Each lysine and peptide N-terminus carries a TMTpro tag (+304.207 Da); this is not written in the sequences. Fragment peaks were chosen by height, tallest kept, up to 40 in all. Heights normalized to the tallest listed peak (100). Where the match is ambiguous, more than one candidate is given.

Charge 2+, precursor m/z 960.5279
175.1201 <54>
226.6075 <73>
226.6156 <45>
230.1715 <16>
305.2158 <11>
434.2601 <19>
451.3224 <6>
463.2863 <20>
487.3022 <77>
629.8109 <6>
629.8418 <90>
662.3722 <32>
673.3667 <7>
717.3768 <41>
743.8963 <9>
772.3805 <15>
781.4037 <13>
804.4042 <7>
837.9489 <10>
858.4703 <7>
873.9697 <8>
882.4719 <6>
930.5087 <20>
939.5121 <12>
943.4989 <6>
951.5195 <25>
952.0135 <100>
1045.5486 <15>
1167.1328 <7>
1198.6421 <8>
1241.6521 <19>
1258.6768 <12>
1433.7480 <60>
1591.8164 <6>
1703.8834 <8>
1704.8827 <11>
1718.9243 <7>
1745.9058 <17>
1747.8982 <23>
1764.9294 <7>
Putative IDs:
1) ELDGRLQMADQIAR	0.99
PTMs: only the fixed ones; Calculated mass: 1919.0219 Da; Share of listed intensity explained: 65%; Cleavages seen: 9 of 13; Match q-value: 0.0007; Organism: Mus musculus; Observed mass: 1919.041 Da; Order not shown by the fragments: L2-D3, G4-R5, L6-Q7, A9-D10
What each peak is:
| m/z | ion |
|---|---|
| 175.1201 | y1 |
| 305.2158 | cleaved tag |
| 434.2601 | b1 |
| 487.3022 | y4 |
| 629.8418 | y11²⁺ |
| 662.3722 | b3 |
| 673.3667 | y6 |
| 717.3768 | b10²⁺ |
| 743.8963 | y13²⁺ |
| 781.4037 | b11²⁺ |
| 804.4042 | y7 |
| 837.9489 | b12²⁺ |
| 858.4703 | b5-NH3 |
| 951.5195 | p-H2O²⁺ |
| 952.0135 | p-NH3²⁺ |
| 1045.5486 | y9 |
| 1241.6521 | y11-NH3 |
| 1258.6768 | y11 |
| 1433.7480 | b10 |

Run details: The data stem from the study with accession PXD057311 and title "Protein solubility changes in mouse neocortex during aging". The biological material was derived from Mus musculus. The sample: run type: fraction series; material: neocortex; fraction: basic pH fraction 54. enzyme=trypsin. The peptide ions were fragmented by HCD; the mass spectrometer was Orbitrap Exploris 480.